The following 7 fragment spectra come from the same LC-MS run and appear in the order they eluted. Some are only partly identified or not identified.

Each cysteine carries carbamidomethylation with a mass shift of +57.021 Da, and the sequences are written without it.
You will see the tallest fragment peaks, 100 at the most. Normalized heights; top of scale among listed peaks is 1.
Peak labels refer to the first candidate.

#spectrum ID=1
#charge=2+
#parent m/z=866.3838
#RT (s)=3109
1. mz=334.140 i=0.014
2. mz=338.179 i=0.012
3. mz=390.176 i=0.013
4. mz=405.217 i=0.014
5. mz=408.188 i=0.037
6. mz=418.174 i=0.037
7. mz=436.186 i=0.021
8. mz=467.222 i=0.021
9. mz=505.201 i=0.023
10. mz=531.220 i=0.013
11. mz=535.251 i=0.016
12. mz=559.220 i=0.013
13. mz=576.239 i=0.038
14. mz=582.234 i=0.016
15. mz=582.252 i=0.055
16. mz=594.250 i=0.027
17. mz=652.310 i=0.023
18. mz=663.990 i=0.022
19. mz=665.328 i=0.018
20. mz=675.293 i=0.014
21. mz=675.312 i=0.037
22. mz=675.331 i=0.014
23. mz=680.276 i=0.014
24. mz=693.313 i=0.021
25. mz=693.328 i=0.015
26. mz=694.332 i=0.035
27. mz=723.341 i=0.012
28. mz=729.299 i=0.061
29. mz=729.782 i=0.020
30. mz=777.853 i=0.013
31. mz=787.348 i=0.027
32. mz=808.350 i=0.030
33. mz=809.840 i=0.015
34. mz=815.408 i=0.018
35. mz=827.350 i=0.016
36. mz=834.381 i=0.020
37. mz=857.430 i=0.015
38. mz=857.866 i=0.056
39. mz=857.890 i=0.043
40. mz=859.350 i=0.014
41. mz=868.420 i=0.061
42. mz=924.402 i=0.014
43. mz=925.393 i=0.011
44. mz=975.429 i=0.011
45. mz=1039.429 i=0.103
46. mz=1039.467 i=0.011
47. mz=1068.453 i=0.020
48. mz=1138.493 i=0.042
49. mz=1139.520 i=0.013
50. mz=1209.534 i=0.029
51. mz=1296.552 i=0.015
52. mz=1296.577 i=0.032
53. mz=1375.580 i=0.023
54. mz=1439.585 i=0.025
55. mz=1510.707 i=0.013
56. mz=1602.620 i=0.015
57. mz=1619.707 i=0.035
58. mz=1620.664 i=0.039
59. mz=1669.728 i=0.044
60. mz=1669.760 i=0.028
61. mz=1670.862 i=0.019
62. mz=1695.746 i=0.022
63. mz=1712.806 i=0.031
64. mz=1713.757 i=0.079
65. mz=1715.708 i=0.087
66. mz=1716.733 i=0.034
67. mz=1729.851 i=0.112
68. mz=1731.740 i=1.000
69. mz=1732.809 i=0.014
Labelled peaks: y2 (338.179), y3 (467.222), y4 (582.252), y7 (924.402), y8 (1039.429), y9 (1138.493), y10 (1209.534), y11 (1296.577), y14^2 (787.348), b5 (436.186), b7 (594.250), b8 (693.313), b9 (808.350), b5-H2O (418.174), b6-H2O (505.201), b7-H2O (576.239), b8-H2O (675.312), a5 (408.188), p-NH3^2 (857.866), p (1731.740)
Best match: GTGGYSAVDNDIDEYR, 99%

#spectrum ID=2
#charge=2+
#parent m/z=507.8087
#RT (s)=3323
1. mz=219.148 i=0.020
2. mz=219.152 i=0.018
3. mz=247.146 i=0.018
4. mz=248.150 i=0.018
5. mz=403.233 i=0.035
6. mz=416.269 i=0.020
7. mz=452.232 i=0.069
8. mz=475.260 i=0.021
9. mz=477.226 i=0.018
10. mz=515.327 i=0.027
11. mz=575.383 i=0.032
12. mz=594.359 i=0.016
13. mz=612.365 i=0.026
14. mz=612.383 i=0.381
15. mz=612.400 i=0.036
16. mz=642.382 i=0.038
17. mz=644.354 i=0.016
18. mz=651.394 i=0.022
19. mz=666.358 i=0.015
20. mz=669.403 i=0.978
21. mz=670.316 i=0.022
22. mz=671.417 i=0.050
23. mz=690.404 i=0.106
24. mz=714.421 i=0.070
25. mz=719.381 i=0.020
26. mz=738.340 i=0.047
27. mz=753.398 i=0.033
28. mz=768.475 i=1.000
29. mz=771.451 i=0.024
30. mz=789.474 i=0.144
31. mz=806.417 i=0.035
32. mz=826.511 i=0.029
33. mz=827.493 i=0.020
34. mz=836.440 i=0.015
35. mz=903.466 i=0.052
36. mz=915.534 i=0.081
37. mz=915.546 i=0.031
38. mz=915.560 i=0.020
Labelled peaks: y3 (416.269), y4 (515.327), y5 (612.383), y6 (669.403), y7 (768.475), y8 (915.546), b2 (247.146), b4 (403.233), a2 (219.148)
Best match: VFVGPVIQR, 99%

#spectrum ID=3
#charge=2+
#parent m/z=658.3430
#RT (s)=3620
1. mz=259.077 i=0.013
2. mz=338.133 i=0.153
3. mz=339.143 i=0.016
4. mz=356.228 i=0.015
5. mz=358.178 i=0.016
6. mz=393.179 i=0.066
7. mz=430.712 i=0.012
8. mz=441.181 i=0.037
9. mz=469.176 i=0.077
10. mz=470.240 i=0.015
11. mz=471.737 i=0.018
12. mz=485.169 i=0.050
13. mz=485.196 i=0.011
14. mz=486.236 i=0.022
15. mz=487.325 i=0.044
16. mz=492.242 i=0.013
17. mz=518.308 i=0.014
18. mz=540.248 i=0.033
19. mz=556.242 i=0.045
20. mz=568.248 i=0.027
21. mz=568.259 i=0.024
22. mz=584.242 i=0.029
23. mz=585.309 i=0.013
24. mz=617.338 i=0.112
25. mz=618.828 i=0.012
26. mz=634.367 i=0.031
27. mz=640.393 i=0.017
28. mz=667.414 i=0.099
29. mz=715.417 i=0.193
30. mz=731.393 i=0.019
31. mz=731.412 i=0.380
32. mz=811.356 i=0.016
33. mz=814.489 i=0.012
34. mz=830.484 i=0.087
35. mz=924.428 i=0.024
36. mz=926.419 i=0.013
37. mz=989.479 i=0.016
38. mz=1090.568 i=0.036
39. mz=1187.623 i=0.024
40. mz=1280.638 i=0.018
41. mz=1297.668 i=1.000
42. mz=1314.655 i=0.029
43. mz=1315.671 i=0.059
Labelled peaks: y4 (487.325), y5 (634.367), y6 (731.412), y7 (830.484), y9 (1090.568), y10 (1187.623), y3-H2O (356.228), y5-NH3 (617.338), y6-CH4SO (667.414), y10-H2O^2 (585.309), b3-NH3 (338.133), b4-NH3 (469.176), b5-NH3 (568.248), b7-H2O (811.356), b8-H2O (924.428), PM(ox)L internal (358.178)
Best match: QPEMVPM(ox)LQVK, 95%

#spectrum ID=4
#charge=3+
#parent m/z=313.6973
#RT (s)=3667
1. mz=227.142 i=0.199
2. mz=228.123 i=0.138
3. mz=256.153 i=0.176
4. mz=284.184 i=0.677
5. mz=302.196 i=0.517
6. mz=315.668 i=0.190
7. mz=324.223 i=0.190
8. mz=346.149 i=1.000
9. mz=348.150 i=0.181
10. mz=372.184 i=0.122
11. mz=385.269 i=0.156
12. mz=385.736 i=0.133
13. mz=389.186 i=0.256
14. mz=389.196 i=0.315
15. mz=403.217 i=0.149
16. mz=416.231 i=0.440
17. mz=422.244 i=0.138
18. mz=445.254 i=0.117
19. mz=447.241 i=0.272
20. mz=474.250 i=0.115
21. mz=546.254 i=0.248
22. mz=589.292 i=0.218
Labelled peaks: no assignments
Best match: unidentified

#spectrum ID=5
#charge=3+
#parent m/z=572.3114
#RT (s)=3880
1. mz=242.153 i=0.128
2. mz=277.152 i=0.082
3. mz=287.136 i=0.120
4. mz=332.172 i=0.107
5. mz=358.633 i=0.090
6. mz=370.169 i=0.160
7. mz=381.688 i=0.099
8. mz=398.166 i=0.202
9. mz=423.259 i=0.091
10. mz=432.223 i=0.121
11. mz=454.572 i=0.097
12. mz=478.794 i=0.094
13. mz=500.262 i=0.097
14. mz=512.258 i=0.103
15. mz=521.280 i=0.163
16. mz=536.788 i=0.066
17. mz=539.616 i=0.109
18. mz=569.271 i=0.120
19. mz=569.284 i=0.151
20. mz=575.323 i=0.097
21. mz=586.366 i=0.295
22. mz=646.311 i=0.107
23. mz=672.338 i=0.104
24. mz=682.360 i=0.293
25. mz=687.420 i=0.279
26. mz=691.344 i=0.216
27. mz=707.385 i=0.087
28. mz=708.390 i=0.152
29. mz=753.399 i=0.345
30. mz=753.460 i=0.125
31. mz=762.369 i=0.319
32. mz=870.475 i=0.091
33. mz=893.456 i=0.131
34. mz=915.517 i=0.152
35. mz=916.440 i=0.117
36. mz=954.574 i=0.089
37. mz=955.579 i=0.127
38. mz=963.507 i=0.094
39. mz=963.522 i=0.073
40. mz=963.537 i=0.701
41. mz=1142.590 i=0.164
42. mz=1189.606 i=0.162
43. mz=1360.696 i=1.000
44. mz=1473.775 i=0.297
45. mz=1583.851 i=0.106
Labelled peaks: y4 (432.223), y5 (569.284), y6 (682.360), y7 (753.399), y9 (963.537), y13 (1360.696), y14 (1473.775), b2 (242.153), y13-NH3^2 (672.338), y15-H2O (1583.851), PDGQ internal (398.166)
Best match: LQLPDGQPLALHAEGR, 90%

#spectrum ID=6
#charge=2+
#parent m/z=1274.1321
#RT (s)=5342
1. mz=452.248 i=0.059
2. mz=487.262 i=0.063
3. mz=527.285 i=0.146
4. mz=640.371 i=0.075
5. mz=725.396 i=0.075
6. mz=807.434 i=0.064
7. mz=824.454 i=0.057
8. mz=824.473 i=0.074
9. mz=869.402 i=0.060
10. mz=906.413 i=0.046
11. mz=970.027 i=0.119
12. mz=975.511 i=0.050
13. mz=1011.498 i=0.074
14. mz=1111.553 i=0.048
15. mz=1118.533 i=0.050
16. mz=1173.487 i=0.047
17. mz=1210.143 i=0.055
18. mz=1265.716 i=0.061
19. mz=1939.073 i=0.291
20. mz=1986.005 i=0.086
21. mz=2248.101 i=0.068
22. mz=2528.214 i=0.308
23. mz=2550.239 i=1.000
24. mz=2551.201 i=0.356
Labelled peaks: y5 (527.285), y6 (640.371), b6 (725.396), b7 (824.454), b4-NH3 (452.248), b7-NH3 (807.434)
Best match: LNLQQQVWANYSEGFELPDPAK, 60%

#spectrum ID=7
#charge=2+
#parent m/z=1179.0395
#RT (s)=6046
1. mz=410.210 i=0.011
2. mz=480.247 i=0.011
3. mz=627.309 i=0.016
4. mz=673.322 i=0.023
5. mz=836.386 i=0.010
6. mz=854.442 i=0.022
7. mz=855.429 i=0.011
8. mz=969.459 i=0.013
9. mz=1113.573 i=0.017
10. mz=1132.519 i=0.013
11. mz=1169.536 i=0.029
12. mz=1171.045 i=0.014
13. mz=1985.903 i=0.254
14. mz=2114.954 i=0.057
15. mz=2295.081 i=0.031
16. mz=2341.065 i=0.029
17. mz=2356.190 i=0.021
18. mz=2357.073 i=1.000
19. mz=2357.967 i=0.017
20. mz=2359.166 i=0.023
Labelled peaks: y4 (480.247), y5 (627.309), y8 (854.442), y9 (969.459), y10 (1132.519), y17 (1985.903), y18 (2114.954), b6 (673.322), b7 (836.386), p (2357.073)
Best match: ELEPFGYEM(ox)LYDGGLFAFDK, 90%

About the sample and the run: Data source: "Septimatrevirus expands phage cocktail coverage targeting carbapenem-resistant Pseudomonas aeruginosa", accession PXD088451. Proteolytic enzyme: trypsin. Which instrument? timsTOF HT.